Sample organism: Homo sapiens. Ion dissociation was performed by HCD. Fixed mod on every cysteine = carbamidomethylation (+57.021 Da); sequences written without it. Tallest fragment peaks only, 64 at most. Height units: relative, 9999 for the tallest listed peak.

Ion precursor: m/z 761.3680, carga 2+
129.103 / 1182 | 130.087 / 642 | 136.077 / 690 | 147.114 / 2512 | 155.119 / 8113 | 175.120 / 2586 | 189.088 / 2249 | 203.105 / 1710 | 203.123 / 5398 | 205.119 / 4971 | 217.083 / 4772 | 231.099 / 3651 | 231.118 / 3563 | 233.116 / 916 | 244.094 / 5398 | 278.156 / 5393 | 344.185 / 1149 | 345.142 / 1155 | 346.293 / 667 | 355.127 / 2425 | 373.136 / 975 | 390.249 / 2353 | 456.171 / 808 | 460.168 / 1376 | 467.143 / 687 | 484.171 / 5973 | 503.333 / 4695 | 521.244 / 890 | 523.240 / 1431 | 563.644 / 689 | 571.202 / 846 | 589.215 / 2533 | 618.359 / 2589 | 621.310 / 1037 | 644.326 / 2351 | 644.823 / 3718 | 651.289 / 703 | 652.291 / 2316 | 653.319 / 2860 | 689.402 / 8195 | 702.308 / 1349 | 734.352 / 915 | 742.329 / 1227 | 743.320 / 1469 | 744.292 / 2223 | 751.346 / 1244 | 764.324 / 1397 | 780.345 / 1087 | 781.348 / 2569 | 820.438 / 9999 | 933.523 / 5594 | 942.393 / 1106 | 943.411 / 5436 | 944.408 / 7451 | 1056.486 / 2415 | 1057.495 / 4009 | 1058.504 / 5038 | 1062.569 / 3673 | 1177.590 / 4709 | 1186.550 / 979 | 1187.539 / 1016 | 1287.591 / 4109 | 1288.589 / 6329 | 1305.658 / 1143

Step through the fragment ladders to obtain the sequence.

The precursor appears at m/z 761.3680 with charge 2+; its neutral mass is 1520.721 Da.

From a start of water plus a proton (19.018), the y ions read from the C-terminal end:
y1 175.120: +156.102 = R
y3 390.249: +215.129 = perhaps K + S (order unknown)
y4 503.333: +113.084 = L/I
y5 618.359: +115.026 = D
y6 689.402: +71.043 = A
y7 820.438: +131.036 = M
y8 933.523: +113.085 = L/I
y9 1062.569: +129.046 = E
y10 1177.590: +115.021 = D
y11 1305.658: +128.068 = Q
How far from the last y ion to MH+? 216.07 = perhaps D + T, or E + S (order unknown)

b series, N-terminal end first, starting from the mass of a proton (1.007):
b2 217.083: +216.076 = perhaps D + T, or E + S (order unknown)
b3 345.142: +128.059 = Q
b4 460.168: +115.026 = D
b5 589.215: +129.047 = E

So far the sequence reads <gap 216.076>QDELMADL<gap 215.129>R, with masses in place of the unread parts. Each L may be isoleucine.

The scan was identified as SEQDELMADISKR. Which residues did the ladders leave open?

Gap 216.076 -> SE (216.075)
Gap 215.129 -> SK (215.127)
The peptide's calculated mass is 1520.714 Da.

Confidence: 0.99
Marked peaks: y1 175.120; a2 189.088; b2 217.083; b3 345.142; internal EQD-H2O 355.127; internal EQD 373.136; y3 390.249; b4 460.168; y4 503.333; b5-H2O 571.202; b5 589.215; y5 618.359; y11-H2O^2 644.326; y11-NH3^2 644.823; y6 689.402; y7 820.438; y8 933.523; y9 1062.569; y10 1177.590; y11 1305.658